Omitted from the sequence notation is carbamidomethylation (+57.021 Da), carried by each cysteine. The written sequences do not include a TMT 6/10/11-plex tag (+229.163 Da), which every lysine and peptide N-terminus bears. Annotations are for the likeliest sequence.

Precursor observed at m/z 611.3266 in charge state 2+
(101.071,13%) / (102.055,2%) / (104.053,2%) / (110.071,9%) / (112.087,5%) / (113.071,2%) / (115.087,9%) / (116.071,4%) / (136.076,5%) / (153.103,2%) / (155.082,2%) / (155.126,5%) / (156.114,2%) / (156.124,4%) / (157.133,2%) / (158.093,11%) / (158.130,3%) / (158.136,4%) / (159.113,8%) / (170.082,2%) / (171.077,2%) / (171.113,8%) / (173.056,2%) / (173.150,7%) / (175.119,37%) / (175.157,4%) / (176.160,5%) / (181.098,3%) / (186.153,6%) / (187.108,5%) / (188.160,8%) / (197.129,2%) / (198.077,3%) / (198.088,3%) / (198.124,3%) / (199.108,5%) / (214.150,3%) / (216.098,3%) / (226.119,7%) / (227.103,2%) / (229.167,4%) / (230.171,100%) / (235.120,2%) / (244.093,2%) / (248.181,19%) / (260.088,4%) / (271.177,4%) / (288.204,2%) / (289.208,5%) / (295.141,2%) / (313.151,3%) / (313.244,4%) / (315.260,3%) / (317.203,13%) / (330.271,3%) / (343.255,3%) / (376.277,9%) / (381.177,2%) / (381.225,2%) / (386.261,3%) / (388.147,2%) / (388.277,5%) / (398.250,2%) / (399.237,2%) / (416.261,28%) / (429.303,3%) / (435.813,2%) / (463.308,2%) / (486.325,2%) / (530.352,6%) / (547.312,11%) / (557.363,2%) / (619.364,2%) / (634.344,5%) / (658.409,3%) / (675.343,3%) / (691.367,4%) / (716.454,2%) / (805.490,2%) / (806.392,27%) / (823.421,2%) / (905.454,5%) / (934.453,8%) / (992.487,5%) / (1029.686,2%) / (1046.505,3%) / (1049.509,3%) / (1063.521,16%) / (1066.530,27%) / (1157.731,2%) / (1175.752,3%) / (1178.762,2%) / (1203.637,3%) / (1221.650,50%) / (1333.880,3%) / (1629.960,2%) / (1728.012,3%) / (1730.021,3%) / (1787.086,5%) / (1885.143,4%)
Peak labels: 175.119: y1, 288.204: y2, 416.261: y3, 675.343: y6, 905.454: y8, 317.203: b1, 547.312: b3, 634.344: b4, 691.367: b5, 806.392: b6, 934.453: b7, 158.093: y1-NH3, 271.177: y2-NH3, 398.250: y3-H2O, 399.237: y3-NH3, 289.208: a1, 388.277: a2, 1221.650: p, 260.088: int SGD, 388.147: int SGDQ, 101.071: imm Q, 104.053: imm M, 112.087: imm R-NH3, 230.171: cleaved tag
Likeliest peptide: SVMSGDQLR (prob. 99%)
Calculated monoisotopic mass: 1220.6386 Da
Explained intensity: 52%
Bond coverage: 7 of 8
Taxon: Homo sapiens

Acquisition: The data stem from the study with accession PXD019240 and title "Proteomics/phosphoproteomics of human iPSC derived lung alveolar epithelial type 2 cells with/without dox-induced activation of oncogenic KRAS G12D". Taxonomy: Homo sapiens. Sample details: strain: iPSC line with NKX2-1 GFP and SFTPC tdTomato reporters; material: iPSC-derived alveolar epithelial type 2 cells; genotype: doxycycline-inducible KRAS G12D in AAVS1; extract: whole proteome; tmt mix: doxycycline vs vehicle. Proteins were digested with trypsin. Note that the instrument was Q Exactive HF-X. Where isotope peaks gave a fragment's charge, it was converted to its singly charged m/z.